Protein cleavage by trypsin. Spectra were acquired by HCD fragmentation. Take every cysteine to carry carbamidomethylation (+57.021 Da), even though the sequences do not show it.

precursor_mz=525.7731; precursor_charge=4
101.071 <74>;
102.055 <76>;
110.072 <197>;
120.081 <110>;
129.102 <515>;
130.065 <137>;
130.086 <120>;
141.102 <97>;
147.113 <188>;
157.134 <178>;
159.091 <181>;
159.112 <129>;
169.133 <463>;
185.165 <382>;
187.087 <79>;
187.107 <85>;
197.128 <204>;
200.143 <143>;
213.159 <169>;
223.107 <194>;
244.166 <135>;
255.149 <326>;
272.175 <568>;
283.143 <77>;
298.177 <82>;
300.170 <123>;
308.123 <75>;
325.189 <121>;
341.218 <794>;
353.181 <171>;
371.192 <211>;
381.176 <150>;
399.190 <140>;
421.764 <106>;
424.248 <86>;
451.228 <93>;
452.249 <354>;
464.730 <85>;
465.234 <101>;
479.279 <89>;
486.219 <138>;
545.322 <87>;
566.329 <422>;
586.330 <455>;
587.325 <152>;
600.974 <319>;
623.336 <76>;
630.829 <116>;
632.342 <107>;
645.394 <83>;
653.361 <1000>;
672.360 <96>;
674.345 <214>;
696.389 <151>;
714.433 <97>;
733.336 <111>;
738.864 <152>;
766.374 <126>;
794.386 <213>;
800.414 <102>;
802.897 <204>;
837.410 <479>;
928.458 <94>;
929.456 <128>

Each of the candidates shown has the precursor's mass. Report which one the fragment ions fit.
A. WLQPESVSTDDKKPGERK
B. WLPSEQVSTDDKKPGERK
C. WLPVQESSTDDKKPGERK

Answer: C

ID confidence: 0.99
Ions assigned: 101.071 -> Q immonium | 102.055 -> E immonium | 129.102 -> y1-H2O | 130.086 -> y1-NH3 | 147.113 -> y1 | 159.091 -> W immonium | 272.175 -> a2 | 300.170 -> b2 | 325.189 -> PVQ internal | 421.764 -> y7++ | 479.279 -> y8++ | 586.330 -> y5 | 600.974 -> y16+++ | 630.829 -> y11++ | 674.345 -> y12++ | 714.433 -> y6 | 738.864 -> y13++ | 794.386 -> y14-NH3++ | 802.897 -> y14++
Likely interfering peptide: VLAGQEYAAK/2 at m/z 525.29, with 213.159 -> b2 | 341.218 -> b4 | 452.249 -> y4 | 766.374 -> y7 | 837.410 -> y8